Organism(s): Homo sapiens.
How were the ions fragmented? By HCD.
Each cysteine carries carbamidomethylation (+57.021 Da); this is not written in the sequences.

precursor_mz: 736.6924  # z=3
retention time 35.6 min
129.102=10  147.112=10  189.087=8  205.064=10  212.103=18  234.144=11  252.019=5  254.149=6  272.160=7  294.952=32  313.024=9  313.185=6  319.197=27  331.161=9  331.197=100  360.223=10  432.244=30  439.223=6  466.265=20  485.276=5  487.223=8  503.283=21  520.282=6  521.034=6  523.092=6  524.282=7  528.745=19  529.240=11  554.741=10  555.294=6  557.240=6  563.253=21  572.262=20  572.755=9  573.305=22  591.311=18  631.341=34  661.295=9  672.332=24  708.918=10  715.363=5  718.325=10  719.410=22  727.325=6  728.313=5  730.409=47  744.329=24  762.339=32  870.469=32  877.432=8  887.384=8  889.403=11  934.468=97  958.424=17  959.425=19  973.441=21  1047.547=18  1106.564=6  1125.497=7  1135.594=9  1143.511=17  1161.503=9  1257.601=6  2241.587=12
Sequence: TSSFHTTPNTSLGM(ox)VQATPSK - 0.99
Modified residues: oxidation on M14
Formula: C93H150N26O34S
Monoisotopic mass: 2207.0528 Da
Precursor error: +1.1 ppm
Matched intensity: 63%
From protein: Mitotic checkpoint serine/threonine-protein kinase BUB1 (BUB1, O43683)
Position in protein: 435-455
Protein's organism: Homo sapiens
Measured neutral mass: 2207.055 Da
Fragment ions:
129.102=10 [y1-18]  147.112=10 [y1]  189.087=8 [b2]  205.064=10 [internal GM(ox)]  212.103=18 [internal PN]  234.144=11 [y2]  252.019=5 [?]  254.149=6 [?]  272.160=7 [?]  294.952=32 [?]  313.024=9 [?]  313.185=6 [y3-18]  319.197=27 [?]  331.161=9 [?]  331.197=100 [y3]  360.223=10 [?]  432.244=30 [y4]  439.223=6 [y8^2]  466.265=20 [?]  485.276=5 [y5-18]  487.223=8 [b9^2]  503.283=21 [y5]  520.282=6 [?]  521.034=6 [?]  523.092=6 [?]  524.282=7 [y10^2]  528.745=19 [b10-18^2]  529.240=11 [b10-17^2]  554.741=10 [?]  555.294=6 [?]  557.240=6 [?]  563.253=21 [?]  572.262=20 [b11-18^2]  572.755=9 [b11-17^2]  573.305=22 [?]  591.311=18 [?]  631.341=34 [y6]  661.295=9 [b6]  672.332=24 [?]  708.918=10 [?]  715.363=5 [y14-17^2]  718.325=10 [?]  719.410=22 [?]  727.325=6 [?]  728.313=5 [?]  730.409=47 [y7]  744.329=24 [b7-18]  762.339=32 [b7]  870.469=32 [y9-64]  877.432=8 [y8]  887.384=8 [?]  889.403=11 [?]  934.468=97 [y9]  958.424=17 [?]  959.425=19 [?]  973.441=21 [b9]  1047.547=18 [y10]  1106.564=6 [?]  1125.497=7 [?]  1135.594=9 [?]  1143.511=17 [b11-18]  1161.503=9 [b11]  1257.601=6 [?]  2241.587=12 [?]